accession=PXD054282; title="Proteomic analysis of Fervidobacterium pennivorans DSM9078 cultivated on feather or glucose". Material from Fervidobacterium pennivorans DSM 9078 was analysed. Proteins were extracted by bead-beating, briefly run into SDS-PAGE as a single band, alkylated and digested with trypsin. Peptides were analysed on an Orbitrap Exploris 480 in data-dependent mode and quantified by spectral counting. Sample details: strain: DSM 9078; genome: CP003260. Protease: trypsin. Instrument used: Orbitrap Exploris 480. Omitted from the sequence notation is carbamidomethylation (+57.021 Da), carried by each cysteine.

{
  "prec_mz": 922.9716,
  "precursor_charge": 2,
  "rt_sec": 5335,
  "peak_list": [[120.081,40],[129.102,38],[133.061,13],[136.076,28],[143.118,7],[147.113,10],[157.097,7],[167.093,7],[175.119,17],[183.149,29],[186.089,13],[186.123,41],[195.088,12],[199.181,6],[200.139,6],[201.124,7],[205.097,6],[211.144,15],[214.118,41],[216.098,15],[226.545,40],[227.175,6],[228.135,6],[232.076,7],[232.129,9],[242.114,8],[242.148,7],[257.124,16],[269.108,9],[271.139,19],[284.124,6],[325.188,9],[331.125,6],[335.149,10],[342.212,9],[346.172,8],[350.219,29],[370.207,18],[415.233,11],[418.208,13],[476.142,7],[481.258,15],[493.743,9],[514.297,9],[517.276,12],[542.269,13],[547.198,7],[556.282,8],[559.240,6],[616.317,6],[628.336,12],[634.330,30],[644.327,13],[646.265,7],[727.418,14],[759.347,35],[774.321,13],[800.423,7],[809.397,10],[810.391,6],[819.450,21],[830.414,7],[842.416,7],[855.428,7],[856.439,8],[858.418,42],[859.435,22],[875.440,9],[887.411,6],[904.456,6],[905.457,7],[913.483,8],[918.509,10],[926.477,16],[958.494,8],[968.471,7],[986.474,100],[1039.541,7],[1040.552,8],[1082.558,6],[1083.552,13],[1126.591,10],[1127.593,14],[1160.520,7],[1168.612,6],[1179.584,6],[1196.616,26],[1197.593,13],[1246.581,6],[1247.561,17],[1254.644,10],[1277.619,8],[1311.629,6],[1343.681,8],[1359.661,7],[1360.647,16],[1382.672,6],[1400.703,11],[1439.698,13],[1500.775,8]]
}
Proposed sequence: LVHMYDVQPIFGVNVN
Estimated confidence: 0.99
PTMs: none
Formula: C85H129N21O23S
Calculated mass: 1843.9291 Da
Precursor error: -0.2 ppm
Bonds covered: 13 of 15
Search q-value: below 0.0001
Protein: Hydrogenase, Fe-only (Ferpe_0292, H9UA90)
Specificity: one end was not made by the enzyme
Order not shown by the fragments: L1-H3
Explained peaks: immonium F at 120.081, y1 at 133.061, immonium Y at 136.076, y2-H2O at 214.118, y2 at 232.129, internal-GVN at 271.139, internal-VQP at 325.188, y3 at 346.172, b3 at 350.219, internal-GVNV at 370.207, internal-PIFG at 415.233, internal-FGVN at 418.208, b4 at 481.258, b8(2+) at 493.743, b9(2+) at 542.269, internal-HMYD at 547.198, b5 at 644.327, b6 at 759.347, b7 at 858.418, b8-H2O at 968.471, b8 at 986.474, a10 at 1168.612, b10-NH3 at 1179.584, b10 at 1196.616, b11 at 1343.681, b12 at 1400.703